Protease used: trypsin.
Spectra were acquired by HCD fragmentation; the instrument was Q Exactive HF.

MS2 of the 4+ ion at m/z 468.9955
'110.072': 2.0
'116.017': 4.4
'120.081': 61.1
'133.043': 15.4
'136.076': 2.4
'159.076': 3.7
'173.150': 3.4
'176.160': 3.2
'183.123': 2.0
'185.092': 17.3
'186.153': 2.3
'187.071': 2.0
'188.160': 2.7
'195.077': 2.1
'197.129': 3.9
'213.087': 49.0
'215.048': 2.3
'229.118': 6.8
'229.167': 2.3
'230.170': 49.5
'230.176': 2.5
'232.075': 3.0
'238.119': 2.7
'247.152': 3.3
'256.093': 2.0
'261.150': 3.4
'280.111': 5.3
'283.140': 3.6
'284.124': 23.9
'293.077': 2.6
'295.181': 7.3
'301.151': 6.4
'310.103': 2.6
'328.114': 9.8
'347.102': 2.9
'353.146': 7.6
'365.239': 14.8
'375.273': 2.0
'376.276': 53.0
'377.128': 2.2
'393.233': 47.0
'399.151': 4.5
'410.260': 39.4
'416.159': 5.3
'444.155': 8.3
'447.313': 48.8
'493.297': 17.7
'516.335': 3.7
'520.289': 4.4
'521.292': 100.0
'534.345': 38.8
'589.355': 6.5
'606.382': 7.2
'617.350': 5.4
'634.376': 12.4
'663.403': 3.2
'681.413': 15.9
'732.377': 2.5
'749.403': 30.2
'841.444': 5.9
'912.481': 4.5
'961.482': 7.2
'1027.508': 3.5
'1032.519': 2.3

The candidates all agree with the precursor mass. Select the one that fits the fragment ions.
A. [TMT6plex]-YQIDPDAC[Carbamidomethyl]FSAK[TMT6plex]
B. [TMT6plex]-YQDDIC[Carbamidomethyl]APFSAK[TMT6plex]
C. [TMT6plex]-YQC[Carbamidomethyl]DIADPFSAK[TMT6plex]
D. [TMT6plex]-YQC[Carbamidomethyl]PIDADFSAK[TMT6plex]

The answer is [TMT6plex]-YQIDPDAC[Carbamidomethyl]FSAK[TMT6plex], option A. Tally of matched b and y ions: 13 for A, 6 for B, 6 for C and 6 for D.

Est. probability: 99%
Annotation: immonium F (120.081); immonium C(cam) (133.043); immonium Y (136.076); int. SA (159.076); int. DP-CO (185.092); int. DA (187.071); int. DP (213.087); int. ID (229.118); intact tag (230.170); int. AC[Carbamidomethyl] (232.075); int. PDA (284.124); int. DPD (328.114); int. DAC[Carbamidomethyl] (347.102); a1 (365.239); y1 (376.276); b1 (393.233); int. DPDA (399.151); int. PDAC[Carbamidomethyl] (444.155); y2 (447.313); a2 (493.297); y3-H2O (516.335); b2 (521.292); y3 (534.345); a3 (606.382); b3-NH3 (617.350); b3 (634.376); y4-H2O (663.403); y4 (681.413); b4-NH3 (732.377); b4 (749.403); y5 (841.444); y6 (912.481); b6 (961.482); y7 (1027.508); b7 (1032.519)